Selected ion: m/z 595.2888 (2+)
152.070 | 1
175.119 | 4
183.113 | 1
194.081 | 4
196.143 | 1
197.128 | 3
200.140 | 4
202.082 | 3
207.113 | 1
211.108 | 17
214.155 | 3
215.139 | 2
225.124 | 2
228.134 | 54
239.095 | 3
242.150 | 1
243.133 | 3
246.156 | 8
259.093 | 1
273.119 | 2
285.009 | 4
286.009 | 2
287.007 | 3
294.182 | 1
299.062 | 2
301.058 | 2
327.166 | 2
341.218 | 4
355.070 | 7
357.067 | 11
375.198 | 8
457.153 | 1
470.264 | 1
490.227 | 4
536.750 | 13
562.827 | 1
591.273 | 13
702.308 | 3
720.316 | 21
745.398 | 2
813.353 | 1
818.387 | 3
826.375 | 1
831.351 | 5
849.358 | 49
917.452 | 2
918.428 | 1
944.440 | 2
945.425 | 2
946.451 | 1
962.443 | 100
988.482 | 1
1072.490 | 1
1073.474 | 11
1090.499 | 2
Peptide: VQIEETDEAR (99%)
Modified residues: none
Theoretical neutral mass: 1188.5622 Da
Mass error: +0.7 ppm
Matched intensity: 83%
Bonds covered: 9 of 9
Precursor neutral mass: 1188.563 Da
Order taken from the database: none
Peak assignments: y1 at 175.119, a2 at 200.140, b2-17 at 211.108, int QI-28 at 214.155, int IE-28 at 215.139, int IE-18 at 225.124, b2 at 228.134, int QI at 242.150, int IE at 243.133, y2 at 246.156, int EE at 259.093, b3 at 341.218, y3 at 375.198, b4 at 470.264, y4 at 490.227, y9-18^2 at 536.750, y5 at 591.273, y6-18 at 702.308, y6 at 720.316, y7-18 at 831.351, y7 at 849.358, y8-18 at 944.440, y8 at 962.443, y9-18 at 1072.490, y9-17 at 1073.474, y9 at 1090.499

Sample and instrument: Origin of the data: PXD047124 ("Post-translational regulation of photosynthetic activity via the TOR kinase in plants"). Material from Nicotiana benthamiana was analysed. Conditions of this sample: material: leaf; treatment: biotin labelling; extract: streptavidin enrichment of biotinylated proteins. Proteolysis: trypsin. Tandem mass spectra were obtained on Q Exactive by means of HCD fragmentation.